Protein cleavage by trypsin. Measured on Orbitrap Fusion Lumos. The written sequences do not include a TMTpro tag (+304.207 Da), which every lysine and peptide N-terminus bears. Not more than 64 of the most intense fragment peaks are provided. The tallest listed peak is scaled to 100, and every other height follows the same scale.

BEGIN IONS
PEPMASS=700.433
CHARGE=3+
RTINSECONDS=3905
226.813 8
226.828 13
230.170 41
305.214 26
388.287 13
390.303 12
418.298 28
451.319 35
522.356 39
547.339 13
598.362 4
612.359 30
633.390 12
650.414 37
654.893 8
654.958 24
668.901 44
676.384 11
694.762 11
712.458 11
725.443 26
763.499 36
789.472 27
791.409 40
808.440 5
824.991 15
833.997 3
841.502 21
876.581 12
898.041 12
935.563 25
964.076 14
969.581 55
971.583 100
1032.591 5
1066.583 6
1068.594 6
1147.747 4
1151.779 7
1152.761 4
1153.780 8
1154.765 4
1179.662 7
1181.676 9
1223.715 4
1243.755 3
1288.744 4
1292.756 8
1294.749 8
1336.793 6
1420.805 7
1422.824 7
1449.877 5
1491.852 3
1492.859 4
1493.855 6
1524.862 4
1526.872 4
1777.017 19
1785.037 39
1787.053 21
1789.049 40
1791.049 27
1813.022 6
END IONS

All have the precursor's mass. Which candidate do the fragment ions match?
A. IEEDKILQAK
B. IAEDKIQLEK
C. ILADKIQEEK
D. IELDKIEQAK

Answer: A
Matches among the b and y ions: 19 for A, 4 for B, 4 for C and 10 for D.

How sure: 99%
Ions assigned:
- 451.32: y1
- 522.36: y2
- 650.41: y3
- 763.50: y4
- 876.58: y5
- 712.46: y7++
- 841.50: y9++
- 418.30: b1
- 547.34: b2
- 676.38: b3
- 791.41: b4
- 1223.72: b5
- 612.36: b5++
- 1336.79: b6
- 668.90: b6++
- 1449.88: b7
- 725.44: b7++
- 789.47: b8++
- 824.99: b9++
- 633.39: y3-NH3
- 390.30: a1
- 694.76: precursor-NH3+++
- 305.21: whole tag